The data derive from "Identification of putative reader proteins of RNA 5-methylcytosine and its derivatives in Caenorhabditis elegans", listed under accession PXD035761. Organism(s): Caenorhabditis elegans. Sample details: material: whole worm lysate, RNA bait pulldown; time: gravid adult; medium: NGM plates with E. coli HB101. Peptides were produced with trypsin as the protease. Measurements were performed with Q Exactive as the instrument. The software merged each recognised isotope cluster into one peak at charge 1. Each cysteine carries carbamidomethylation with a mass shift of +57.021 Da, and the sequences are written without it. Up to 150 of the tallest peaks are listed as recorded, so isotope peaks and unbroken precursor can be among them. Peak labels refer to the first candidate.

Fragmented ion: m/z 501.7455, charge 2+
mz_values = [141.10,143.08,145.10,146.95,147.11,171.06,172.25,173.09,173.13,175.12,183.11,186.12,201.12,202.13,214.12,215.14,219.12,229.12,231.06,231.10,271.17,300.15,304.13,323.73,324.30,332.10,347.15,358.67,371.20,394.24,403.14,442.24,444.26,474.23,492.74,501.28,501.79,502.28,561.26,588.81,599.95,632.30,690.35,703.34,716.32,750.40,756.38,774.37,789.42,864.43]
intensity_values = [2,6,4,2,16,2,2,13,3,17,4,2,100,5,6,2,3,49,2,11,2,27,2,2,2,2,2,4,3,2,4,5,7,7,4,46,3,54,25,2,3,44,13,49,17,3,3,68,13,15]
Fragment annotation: 231.10 -> y2+ +PD | 474.23 -> y4+ +SR | 561.26 -> y5+ +S | 632.30 -> y6+ +A | 703.34 -> y7+ +A | 774.37 -> y8+ +A | 229.12 -> b2+ +DI | 300.15 -> b3+ +A | 371.20 -> b4+ +A | 201.12 -> a2+ | 492.74 -> parent-H2O++ | 143.08 -> AA internal | 214.12 -> AAA internal | 202.13 -> a2+ M+1
Possible identities:
1. DIAAASSRPD	99%
Modified residues: none
Formula: C40H67N13O17
Precursor error: -1.3 ppm
Bonds covered: 6 of 9
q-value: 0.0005
Source protein: Trifunctional enzyme subunit alpha, mitochondrial (ech-1.2, Q9GYT0)
Organism: Caenorhabditis elegans
Neutral mass: 1001.476 Da